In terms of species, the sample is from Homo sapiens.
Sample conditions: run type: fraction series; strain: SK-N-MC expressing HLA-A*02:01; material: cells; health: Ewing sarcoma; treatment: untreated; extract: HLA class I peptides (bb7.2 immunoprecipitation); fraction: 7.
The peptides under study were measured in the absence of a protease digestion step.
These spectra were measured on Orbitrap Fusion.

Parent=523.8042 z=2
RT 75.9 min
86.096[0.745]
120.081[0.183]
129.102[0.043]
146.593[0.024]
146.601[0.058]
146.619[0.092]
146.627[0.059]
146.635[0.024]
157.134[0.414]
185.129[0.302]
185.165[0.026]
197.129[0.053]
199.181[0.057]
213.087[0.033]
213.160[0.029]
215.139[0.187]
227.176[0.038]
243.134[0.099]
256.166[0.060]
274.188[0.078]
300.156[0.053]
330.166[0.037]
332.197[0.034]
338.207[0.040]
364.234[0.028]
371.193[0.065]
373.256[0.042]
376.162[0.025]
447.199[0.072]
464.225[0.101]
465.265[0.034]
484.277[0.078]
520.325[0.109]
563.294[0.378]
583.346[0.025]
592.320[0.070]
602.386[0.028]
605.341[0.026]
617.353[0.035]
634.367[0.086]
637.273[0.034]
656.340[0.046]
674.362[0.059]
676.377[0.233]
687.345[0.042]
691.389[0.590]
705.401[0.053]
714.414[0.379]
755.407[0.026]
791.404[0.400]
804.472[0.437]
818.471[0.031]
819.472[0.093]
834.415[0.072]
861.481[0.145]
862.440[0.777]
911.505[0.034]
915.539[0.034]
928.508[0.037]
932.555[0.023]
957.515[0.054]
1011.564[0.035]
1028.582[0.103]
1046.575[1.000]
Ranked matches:
1. ELIGNFVRV, confident
Modifications: none | Theoretical neutral mass: 1045.5920 Da | Mass error: +1.7 ppm | Matched intensity: 31% | Bonds covered: 7 of 8 | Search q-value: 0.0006 | Source protein: Phosducin-like protein (PDCL, Q13371) | Protein positions: 243-251 | Taxon: Homo sapiens
Fragment annotation:
  86.096 L/I immonium
  120.081 F immonium
  215.139 a2
  243.134 b2
  274.188 y2
  338.207 b3-18
  373.256 y3
  465.265 b8^2
  520.325 y4
  634.367 y5
  656.340 b6-18
  691.389 y6
  755.407 b7-18
  804.472 y7
  911.505 b8-18